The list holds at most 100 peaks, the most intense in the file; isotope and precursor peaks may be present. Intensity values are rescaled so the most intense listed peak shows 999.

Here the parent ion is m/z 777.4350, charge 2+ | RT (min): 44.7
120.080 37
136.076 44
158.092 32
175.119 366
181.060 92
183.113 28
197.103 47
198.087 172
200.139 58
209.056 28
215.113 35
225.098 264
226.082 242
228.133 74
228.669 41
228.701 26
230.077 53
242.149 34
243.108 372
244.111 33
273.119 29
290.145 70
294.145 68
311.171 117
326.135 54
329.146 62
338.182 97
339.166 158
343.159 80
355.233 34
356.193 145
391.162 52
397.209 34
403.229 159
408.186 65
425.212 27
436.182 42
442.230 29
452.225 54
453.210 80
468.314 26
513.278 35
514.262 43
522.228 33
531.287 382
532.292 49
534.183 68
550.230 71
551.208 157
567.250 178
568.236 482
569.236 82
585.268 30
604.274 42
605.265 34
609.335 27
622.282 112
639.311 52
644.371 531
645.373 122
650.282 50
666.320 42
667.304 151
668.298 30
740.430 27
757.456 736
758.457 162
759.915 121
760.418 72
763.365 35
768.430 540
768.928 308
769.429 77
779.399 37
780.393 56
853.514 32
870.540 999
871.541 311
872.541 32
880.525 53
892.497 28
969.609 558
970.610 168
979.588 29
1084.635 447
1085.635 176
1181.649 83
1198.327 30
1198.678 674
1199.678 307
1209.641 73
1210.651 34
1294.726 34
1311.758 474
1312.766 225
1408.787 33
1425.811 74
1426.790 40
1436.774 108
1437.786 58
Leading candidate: QNLNDVLLLQLDR
Confidence: firm
Close rivals: nothing close
PTMs: none; Elemental formula: C67H116N20O22; Calculated monoisotopic mass: 1552.8573 Da; Explained intensity: 83%; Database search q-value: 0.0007; Neutral mass: 1552.855 Da; Residues the ladder does not order: none
Fragment ions: 158.092 is y1-NH3 | 175.119 is y1 | 200.139 is internal NL-CO | 215.113 is a2 | 225.098 is b2-H2O | 226.082 is b2-NH3 | 228.133 is internal NL | 230.077 is internal ND | 242.149 is internal LQ | 243.108 is b2 | 244.111 is b2 isotope | 273.119 is y2-NH3 | 290.145 is y2 | 329.146 is internal NDV | 338.182 is b3-H2O | 339.166 is b3-NH3 | 343.159 is internal LND | 355.233 is internal LLQ | 356.193 is b3 | 403.229 is y3 | 442.230 is internal LNDV | 452.225 is b4-H2O | 453.210 is b4-NH3 | 468.314 is internal LLLQ | 513.278 is y4-H2O | 514.262 is y4-NH3 | 531.287 is y4 | 532.292 is y4 isotope | 567.250 is b5-H2O | 568.236 is b5-NH3 | 569.236 is b5-NH3 isotope | 585.268 is b5 | 644.371 is y5 | 645.373 is y5 isotope | 666.320 is b6-H2O | 667.304 is b6-NH3 | 740.430 is y6-NH3 | 757.456 is y6 | 758.457 is y6 isotope | 768.430 is p-H2O++ | 768.928 is p-H2O++ isotope | 769.429 is p-H2O++ 2nd isotope | 779.399 is b7-H2O | 780.393 is b7-NH3 | 853.514 is y7-NH3 | 870.540 is y7 | 871.541 is y7 isotope | 872.541 is y7 2nd isotope | 969.609 is y8 | 970.610 is y8 isotope | 1084.635 is y9 | 1085.635 is y9 isotope | 1181.649 is y10-NH3 | 1198.678 is y10 | 1199.678 is y10 isotope | 1294.726 is y11-NH3 | 1311.758 is y11 | 1312.766 is y11 isotope | 1408.787 is y12-NH3 | 1425.811 is y12

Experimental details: Proteolysis: trypsin. Instrument used: Q Exactive HF. Fragmentation used: HCD.